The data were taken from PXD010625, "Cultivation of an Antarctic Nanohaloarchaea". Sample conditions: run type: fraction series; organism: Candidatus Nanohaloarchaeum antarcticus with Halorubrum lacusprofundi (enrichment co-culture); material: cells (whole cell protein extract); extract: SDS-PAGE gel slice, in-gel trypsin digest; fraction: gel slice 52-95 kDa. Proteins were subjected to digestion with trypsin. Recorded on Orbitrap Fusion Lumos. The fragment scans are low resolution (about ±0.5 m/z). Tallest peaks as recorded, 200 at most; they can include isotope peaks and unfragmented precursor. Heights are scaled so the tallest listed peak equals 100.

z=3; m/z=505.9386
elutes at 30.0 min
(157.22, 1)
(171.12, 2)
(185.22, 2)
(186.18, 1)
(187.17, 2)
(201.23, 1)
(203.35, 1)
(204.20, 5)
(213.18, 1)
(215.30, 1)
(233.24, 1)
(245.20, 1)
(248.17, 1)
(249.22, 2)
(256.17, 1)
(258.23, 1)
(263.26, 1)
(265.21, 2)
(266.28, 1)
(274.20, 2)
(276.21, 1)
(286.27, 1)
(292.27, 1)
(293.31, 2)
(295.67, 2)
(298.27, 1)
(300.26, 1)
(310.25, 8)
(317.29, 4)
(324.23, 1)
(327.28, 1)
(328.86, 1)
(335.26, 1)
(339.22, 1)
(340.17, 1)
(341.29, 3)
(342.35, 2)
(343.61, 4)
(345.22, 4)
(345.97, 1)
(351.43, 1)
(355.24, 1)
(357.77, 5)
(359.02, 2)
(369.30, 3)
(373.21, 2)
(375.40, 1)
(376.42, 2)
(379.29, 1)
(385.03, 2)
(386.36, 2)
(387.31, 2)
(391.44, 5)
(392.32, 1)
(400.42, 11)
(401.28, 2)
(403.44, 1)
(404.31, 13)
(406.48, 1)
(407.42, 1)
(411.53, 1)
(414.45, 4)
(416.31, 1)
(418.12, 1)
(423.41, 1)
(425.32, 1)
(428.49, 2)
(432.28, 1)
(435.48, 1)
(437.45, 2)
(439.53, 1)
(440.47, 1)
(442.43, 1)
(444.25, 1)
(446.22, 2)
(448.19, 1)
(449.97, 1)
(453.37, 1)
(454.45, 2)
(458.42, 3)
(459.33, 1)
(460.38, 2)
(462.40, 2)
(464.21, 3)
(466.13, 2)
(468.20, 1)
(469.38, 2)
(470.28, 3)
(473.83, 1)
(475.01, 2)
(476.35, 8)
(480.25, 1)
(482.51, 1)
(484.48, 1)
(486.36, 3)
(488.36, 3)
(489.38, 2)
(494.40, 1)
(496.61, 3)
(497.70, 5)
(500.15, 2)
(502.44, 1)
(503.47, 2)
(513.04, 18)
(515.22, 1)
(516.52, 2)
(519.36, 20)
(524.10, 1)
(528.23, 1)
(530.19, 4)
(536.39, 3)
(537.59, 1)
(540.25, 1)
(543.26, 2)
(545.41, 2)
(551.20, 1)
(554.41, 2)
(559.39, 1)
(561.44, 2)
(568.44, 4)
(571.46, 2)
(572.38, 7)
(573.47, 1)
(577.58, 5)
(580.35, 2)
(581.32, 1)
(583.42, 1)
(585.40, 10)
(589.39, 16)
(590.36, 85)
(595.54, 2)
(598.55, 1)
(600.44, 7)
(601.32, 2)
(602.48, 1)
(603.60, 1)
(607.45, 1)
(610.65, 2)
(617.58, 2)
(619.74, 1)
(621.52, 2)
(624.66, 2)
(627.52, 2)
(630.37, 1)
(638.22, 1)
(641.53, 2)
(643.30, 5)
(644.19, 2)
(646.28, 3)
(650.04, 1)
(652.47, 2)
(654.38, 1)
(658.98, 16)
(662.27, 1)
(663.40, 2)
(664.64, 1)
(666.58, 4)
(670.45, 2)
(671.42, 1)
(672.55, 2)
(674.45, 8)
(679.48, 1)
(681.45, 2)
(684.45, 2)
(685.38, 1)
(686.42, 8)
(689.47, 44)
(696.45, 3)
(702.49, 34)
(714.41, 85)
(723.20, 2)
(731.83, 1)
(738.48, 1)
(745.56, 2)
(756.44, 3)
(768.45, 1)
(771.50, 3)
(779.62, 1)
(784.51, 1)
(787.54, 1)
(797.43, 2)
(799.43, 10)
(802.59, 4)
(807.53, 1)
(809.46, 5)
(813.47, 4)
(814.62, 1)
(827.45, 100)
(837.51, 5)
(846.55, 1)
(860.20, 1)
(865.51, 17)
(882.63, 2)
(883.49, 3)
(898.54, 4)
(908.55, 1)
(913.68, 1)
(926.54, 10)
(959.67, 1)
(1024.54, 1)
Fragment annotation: 185.22: b2, 204.20: y2, 317.29: y3, 341.29: b3, 345.22: y7^2, 357.77: b6^2, 387.31: y4-NH3, 404.31: y4, 414.45: b7^2, 470.28: b4, 519.36: y5, 572.38: y6-H2O, 573.47: y6-H2O M+1, 585.40: b5, 590.36: y6, 600.44: b11^2, 666.58: y12^2, 686.42: a6, 689.47: y7, 696.45: b6-H2O, 714.41: b6, 802.59: y8, 809.46: b7-H2O, 827.45: b7, 926.54: b8
Candidate sequences:
1. AIREDELVADSLGK, probability 99%
Elemental formula: C64H110N18O24
Backbone bonds with an ion: 11 of 13
Observed mass: 1514.794 Da
Residues whose order the peaks leave open: A1-I2, G13-K14